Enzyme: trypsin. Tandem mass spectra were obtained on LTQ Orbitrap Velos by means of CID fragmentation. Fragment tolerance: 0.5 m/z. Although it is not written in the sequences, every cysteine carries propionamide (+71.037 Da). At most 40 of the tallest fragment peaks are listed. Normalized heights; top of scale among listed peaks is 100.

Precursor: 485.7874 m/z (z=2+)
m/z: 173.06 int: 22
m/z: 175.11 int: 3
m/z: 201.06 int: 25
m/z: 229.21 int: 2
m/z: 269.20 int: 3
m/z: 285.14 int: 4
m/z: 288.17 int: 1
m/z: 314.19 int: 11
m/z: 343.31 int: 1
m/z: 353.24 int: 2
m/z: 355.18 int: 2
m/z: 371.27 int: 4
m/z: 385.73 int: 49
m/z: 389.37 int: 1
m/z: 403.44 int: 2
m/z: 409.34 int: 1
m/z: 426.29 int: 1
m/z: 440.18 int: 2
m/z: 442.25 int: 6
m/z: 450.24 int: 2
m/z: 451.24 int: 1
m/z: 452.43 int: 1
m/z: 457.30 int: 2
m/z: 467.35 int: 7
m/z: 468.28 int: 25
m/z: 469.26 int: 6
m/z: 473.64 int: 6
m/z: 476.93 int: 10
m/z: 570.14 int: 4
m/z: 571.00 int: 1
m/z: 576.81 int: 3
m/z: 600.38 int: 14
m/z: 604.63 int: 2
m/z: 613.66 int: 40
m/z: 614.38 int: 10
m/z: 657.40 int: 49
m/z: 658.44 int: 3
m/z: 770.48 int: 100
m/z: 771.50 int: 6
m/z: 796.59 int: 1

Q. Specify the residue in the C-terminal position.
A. Arginine (R).

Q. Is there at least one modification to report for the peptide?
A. No reportable modification.

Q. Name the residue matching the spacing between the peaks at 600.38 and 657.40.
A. The two peaks differ by 57.02; this matches glycine (G), residue mass 57.02.

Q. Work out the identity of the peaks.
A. 175.11 is y1; 600.38 is y5; 657.40 is y6; 770.48 is y7; 385.73 is y7 2+; 442.25 is y8 2+; 201.06 is b2; 314.19 is b3; 467.35 is b5-H2O; 173.06 is a2; 468.28 is b5-NH3 or y4-H2O; 476.93 is p-H2O 2+; 658.44 is y6 isotope; 771.50 is y7 isotope

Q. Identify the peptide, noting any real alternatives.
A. SILGNPTIR
Chance of being right: 0.99

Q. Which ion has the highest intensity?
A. The peak at m/z 770.48 belongs to y7, i.e. the last 7 residues (LGNPTIR), charge 1+.

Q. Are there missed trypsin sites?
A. No, none.

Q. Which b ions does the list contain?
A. b2 and b3.